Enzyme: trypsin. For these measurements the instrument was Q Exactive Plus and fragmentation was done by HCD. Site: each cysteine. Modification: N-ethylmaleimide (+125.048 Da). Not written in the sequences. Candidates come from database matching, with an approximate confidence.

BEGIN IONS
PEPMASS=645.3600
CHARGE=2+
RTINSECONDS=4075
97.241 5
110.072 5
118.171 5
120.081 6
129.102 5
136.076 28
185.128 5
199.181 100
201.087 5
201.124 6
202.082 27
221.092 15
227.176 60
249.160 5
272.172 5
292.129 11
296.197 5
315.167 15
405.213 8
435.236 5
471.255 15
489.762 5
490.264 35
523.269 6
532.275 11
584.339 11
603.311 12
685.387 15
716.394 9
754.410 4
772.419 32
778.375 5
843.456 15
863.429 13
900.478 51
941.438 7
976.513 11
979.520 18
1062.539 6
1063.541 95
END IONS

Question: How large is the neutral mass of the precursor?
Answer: The expression (m/z − 1.00728) × 2 evaluates to 1288.705 Da.

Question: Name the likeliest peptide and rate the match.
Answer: IIYGASTLTNAR[+10.0083] (99%)

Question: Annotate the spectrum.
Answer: 136.08 -> imm. Y | 185.13 -> y1 | 199.18 -> a2 | 221.09 -> YG internal | 227.18 -> b2 | 292.13 -> YGA internal | 405.21 -> IYGA internal | 471.26 -> y4 | 523.27 -> y10-H2O^2 | 532.28 -> y10^2 | 584.34 -> y5 | 685.39 -> y6 | 754.41 -> y7-H2O | 772.42 -> y7 | 843.46 -> y8 | 900.48 -> y9 | 1063.54 -> y10